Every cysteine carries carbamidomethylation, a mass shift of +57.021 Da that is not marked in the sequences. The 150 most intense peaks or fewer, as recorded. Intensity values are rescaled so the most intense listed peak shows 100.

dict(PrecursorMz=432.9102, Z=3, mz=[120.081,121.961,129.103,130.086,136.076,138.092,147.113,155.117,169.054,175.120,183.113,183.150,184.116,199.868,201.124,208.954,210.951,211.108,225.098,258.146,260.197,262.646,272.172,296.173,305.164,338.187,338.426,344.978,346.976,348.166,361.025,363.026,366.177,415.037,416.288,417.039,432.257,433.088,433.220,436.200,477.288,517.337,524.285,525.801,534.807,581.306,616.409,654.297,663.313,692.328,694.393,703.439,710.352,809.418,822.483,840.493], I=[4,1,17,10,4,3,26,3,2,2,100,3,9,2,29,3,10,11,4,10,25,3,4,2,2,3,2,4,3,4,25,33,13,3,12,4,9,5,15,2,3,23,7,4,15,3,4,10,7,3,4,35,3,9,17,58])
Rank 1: EVDIHSVTGVLK, probability 0.99
Elemental formula: C57H97N15O19; Monoisotopic mass: 1295.7085 Da; Precursor error: +0.2 ppm; Explained intensity: 51%; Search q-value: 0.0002; Stretches of unproven order: E1-V2, G9-V10
Annotated peaks:
y1-H2O	129.103
y1-NH3	130.086
y1	147.113
a2	201.124
b2-H2O	211.108
int(HS)	225.098
int(VTG)	258.146
y2	260.197
int(DIH)	366.177
y4	416.288
y9(2+)	477.288
y5	517.337
y10-H2O(2+)	525.801
y10(2+)	534.807
y6	616.409
b6-H2O	663.313
y7	703.439
y8-H2O	822.483
y8	840.493

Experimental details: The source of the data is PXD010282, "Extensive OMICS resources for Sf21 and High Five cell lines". Species listed for the study: Spodoptera frugiperda and Trichoplusia ni. Conditions of this sample: strain: High Five; material: cells; extract: tryptic peptides, high pH reversed-phase prefractionated; method: MaxQuant Andromeda peak list, HCD FTMS. The enzyme used for digestion was trypsin. Where isotope peaks gave a fragment's charge, it was converted to its singly charged m/z.